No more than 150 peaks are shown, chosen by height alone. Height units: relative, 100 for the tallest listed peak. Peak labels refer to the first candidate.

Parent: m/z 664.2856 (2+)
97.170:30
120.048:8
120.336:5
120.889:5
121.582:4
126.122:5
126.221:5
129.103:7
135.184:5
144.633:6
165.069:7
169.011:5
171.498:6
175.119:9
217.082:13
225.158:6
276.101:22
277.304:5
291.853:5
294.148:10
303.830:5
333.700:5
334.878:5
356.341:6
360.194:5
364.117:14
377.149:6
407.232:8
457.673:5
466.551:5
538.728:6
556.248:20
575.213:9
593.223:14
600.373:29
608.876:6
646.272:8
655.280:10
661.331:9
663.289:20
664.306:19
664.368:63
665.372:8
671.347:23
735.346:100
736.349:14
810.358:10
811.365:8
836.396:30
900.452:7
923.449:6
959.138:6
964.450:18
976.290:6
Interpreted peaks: 175.119 (y1), 217.082 (b2), 276.101 (internal M[Oxidation]Q), 364.117 (b3), 377.149 (internal M[Oxidation]QT), 556.248 (y9++), 575.213 (b5-H2O), 593.223 (b5), 655.280 (prec-H2O++), 671.347 (y6-CH4SO), 735.346 (y6), 736.349 (y6 M+1), 836.396 (y7), 900.452 (y8-CH4SO), 964.450 (y8)
Potential peptides:
#1 SEM[Oxidation]QTPSM[Oxidation]QTR, probability 99%
Chemical formula: C50H86N16O22S2; Bonds covered: 5 of 10; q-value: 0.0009; Protein match: phosphatidylinositol 3-kinase (Pi3K92E, H1ZY88); Species: Drosophila melanogaster; Order not fixed by the main ion series: S1-E2, P6-T10

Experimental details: This one is from Drosophila melanogaster. Sample details: strain: S2R+; material: cells; genotype: control knockdown (lacZ dsRNA). Digestion: trypsin. Tandem mass spectra were obtained on Q Exactive Plus by means of HCD fragmentation.